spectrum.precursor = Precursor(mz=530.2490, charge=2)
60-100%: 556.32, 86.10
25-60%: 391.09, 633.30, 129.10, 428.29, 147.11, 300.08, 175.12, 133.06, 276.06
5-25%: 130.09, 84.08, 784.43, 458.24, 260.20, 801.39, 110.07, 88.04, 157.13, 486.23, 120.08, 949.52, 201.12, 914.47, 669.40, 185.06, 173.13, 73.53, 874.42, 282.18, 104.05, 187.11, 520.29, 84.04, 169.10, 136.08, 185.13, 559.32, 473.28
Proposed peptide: DC(+57.02)DIPNVAR
Chance of being right: 95%
Calculated monoisotopic mass: 1058.4815 Da | Intensity explained: 40% | Cleavages seen: 4 of 8 | Precursor neutral mass: 1058.483 Da | Order taken from the database: D1-C2, P5-A8
Fragment matches: 86.10 is Imm-L/I | 88.04 is a1 | 175.12 is y1 | 276.06 is b2 | 391.09 is b3 | 556.32 is y5 | 669.40 is y6 | 784.43 is y7

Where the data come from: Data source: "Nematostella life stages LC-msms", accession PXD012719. The sample comes from Nematostella vectensis. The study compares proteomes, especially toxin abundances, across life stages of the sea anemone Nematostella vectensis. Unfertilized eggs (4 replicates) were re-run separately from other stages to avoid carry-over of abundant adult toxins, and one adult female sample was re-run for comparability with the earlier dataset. Proteins were subjected to digestion with trypsin. Mass spectrometer used: Q Exactive. Multiply charged fragments may be listed at their singly charged m/z, since the data were charge-deconvoluted.